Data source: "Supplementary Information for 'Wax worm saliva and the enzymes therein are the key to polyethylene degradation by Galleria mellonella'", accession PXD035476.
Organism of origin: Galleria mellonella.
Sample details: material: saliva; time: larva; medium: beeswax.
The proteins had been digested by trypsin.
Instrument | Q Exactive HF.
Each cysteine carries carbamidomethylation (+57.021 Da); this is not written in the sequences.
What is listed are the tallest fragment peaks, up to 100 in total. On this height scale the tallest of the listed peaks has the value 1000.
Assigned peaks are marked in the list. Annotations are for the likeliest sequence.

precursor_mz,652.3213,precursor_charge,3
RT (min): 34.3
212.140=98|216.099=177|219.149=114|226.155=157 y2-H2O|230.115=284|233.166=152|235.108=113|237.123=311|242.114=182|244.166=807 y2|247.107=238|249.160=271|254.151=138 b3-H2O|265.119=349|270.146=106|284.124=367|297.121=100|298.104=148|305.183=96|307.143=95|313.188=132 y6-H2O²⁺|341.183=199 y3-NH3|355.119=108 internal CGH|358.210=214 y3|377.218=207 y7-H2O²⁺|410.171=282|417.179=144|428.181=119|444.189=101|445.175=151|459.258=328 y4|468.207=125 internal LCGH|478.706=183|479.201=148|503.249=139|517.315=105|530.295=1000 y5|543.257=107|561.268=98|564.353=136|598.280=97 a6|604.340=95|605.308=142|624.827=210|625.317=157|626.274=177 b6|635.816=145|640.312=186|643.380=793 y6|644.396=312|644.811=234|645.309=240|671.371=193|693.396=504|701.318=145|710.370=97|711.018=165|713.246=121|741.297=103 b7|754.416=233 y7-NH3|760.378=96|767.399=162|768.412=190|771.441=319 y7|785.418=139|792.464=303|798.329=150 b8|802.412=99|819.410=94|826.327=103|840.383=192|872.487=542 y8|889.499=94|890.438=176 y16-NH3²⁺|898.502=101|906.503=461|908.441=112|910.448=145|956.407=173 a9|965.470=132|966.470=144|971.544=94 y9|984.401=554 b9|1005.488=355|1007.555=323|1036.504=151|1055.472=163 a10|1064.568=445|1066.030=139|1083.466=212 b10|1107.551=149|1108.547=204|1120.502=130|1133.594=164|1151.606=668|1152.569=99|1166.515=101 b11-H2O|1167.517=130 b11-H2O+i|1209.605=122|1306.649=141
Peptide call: GTLCGHN[+0.9840]GWVTQIATNPK - very high
Precursor mass error: +2.7 ppm
Explained intensity: 35%
Source protein: Small ribosomal subunit protein RACK1 (NBPb, A0A3G1T1C1)
Precursor neutral mass: 1953.942 Da